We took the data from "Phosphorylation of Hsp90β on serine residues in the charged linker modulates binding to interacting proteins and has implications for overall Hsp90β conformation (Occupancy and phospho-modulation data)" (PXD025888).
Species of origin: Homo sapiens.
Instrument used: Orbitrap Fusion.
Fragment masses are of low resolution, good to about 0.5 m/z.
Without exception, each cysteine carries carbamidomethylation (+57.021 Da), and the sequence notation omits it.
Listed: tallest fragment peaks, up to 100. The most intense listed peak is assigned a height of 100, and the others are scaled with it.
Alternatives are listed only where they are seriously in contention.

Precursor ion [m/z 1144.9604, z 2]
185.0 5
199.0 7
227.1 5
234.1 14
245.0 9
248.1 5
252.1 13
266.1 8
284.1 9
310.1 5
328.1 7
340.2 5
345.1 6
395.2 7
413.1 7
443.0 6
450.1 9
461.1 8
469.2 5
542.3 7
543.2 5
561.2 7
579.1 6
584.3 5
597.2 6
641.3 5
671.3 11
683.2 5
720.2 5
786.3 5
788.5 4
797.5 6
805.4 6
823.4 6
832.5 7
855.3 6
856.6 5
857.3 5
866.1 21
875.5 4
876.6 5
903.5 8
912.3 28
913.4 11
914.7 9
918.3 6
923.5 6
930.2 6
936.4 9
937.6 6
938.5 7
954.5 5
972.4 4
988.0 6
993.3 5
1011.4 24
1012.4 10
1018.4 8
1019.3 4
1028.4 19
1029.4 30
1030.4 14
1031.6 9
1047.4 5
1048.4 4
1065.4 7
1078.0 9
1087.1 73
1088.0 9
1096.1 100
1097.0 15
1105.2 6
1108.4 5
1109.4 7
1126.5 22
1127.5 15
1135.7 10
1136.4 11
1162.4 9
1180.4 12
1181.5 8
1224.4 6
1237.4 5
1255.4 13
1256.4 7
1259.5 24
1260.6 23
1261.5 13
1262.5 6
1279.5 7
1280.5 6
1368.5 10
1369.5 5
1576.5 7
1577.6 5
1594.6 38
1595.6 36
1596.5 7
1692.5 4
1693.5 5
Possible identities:
* ESEDK[+8.0142]PEIEDVGS[+79.9663]DEEEEK[+8.0142] | very high, 99%
Theoretical neutral mass: 2287.9076 Da
Error: -0.6 ppm
Bond coverage: 14 of 18
Species: Homo sapiens
Observed mass: 2287.906 Da
Order not shown by the fragments: E1-E3, G12-S13, E18-K19
Ion assignments:
  199.0 b2-H2O+
  266.1 y2-H2O+
  284.1 y2+
  328.1 b3-H2O+
  395.2 y3-H2O+
  413.1 y3+
  443.0 b4-H2O+
  461.1 b4+
  542.3 y4+
  579.1 b5-H2O+
  597.2 b5+
  671.3 y5+
  786.3 y6+
  805.4 b7-H2O+
  823.4 b7+
  855.3 y7-H3PO4+
  912.3 y8-H3PO4+
  913.4 y8-H3PO4+ isotope
  918.3 b8-H2O+
  923.5 y16-H3PO4++
  936.4 b8+
  954.5 b17-H3PO4++
  972.4 y16++
  988.0 y17-H3PO4++
  993.3 y8-NH3+
  1011.4 y9-H3PO4+
  1012.4 y9-H3PO4+ isotope
  1047.4 b9-H2O+
  1065.4 b9+
  1096.1 precursor-H3PO4++
  1109.4 y9+
  1126.5 y10-H3PO4+
  1127.5 y10-H3PO4+ isotope
  1135.7 precursor-H2O++
  1162.4 b10-H2O+
  1180.4 b10+
  1181.5 b10+ isotope
  1224.4 y10+
  1255.4 y11-H3PO4+
  1256.4 y11-H3PO4+ isotope
  1279.5 b11+
  1280.5 b11+ isotope
  1368.5 y12-H3PO4+
  1369.5 y12-H3PO4+ isotope
  1594.6 y14-H3PO4+
  1595.6 y13+
  1596.5 y13+ isotope
  1692.5 y14+
  1693.5 y14+ isotope